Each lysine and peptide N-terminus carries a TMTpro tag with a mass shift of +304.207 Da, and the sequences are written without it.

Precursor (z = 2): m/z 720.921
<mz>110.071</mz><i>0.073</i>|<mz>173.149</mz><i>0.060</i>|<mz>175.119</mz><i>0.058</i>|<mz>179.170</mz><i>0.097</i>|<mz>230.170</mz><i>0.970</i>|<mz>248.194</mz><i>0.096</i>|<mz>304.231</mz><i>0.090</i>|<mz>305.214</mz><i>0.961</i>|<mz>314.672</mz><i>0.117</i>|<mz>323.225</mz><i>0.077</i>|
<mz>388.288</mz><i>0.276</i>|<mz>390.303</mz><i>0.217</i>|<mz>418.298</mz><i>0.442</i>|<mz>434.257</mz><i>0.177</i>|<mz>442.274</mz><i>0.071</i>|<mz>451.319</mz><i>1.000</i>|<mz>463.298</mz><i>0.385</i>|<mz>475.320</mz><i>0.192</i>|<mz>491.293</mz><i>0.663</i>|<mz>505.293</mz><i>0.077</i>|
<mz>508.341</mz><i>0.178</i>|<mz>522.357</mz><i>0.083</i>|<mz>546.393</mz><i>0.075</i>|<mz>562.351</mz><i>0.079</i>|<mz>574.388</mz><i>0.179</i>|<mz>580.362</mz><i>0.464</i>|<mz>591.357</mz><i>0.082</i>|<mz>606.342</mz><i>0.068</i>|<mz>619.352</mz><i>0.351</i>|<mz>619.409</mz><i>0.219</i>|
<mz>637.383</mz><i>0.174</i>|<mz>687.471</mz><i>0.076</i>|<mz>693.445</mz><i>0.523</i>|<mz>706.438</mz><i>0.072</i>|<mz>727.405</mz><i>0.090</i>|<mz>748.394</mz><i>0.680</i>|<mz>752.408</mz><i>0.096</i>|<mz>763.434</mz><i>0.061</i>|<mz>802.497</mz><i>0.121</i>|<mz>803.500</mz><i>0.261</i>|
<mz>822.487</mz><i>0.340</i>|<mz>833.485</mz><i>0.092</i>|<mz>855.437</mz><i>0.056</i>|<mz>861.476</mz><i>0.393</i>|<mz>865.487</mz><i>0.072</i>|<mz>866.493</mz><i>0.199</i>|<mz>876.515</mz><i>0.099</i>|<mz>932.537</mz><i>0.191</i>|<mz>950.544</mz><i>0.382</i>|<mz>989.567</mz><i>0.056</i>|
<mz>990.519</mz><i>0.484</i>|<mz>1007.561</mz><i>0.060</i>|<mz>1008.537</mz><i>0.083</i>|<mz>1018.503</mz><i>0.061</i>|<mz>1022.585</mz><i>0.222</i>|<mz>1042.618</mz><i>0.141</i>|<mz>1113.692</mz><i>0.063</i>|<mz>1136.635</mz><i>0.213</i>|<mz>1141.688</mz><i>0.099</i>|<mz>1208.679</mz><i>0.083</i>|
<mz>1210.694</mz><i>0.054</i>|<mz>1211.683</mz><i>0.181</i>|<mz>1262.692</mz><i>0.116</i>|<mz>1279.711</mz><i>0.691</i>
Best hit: WAGELEK
Estimated confidence: 0.50
Next best: AWGELEK, probability 0.25; another sequence or form, probability 0.25
Observed mass: 1439.827 Da
Ion assignments, assuming the first: 451.319 is y1, 580.362 is y2, 693.445 is y3, 822.487 is y4, 950.544 is y6, 491.293 is b1, 619.352 is b3, 748.394 is b4, 861.476 is b5, 990.519 is b6, 562.351 is y2-18, 932.537 is y6-18, 463.298 is a1, 591.357 is a3, 833.485 is a5, 305.214 is tag ion

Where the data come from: Material from Mus musculus was analysed. Recorded for this sample: strain: C57BL/6J; genotype: wild type; mixed in run: ages 6, 15, 24 and 30 months. The enzyme used for digestion was trypsin. The experiment used Orbitrap Fusion Lumos as its mass spectrometer.